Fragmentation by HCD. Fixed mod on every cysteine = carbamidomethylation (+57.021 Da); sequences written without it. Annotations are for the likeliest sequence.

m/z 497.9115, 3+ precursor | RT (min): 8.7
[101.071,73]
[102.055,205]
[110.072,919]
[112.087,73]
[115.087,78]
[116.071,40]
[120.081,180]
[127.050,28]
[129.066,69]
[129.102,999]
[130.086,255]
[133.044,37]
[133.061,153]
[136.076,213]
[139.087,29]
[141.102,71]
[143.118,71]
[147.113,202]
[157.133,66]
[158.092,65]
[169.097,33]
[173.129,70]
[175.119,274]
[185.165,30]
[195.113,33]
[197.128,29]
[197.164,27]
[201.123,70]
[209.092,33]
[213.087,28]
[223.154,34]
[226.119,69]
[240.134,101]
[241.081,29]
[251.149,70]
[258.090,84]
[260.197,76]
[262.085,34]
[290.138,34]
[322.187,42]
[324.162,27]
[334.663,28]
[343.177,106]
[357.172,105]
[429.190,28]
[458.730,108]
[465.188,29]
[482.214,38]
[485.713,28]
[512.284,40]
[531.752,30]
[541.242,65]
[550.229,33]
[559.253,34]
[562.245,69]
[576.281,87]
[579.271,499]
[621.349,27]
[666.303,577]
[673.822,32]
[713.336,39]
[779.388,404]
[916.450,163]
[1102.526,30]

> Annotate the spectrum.
  175.119 y1 +R
  322.187 y2 +F
  482.214 y3 +C
  579.271 y4 +P
  290.138 y4++
  666.303 y5 +S
  779.388 y6 +L
  916.450 y7 +H
  458.730 y7++
  576.281 b5
  713.336 b6 +H
  357.172 b6++
  158.092 y1-NH3
  465.188 y3-NH3
  562.245 y4-NH3
  226.119 b2-NH3
  512.284 b5-CH4SO
  559.253 b5-NH3
  173.129 internal LS-CO
  201.123 internal LS
  223.154 internal HL-CO
  251.149 internal HL
  258.090 internal PC
  262.085 internal NM(ox)
  110.072 imm. H
  112.087 imm. R-NH3
  120.081 imm. F
  133.044 imm. C(cam)

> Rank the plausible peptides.
KNM(ox)SVHLSPCFR (99%)

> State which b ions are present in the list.
b5 and b6.

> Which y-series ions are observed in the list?
y1, y2, y3, y4, y5, y6 and y7.

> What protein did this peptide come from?
Small ribosomal subunit protein uS17 (RPS11, P62280), residues 107 to 118.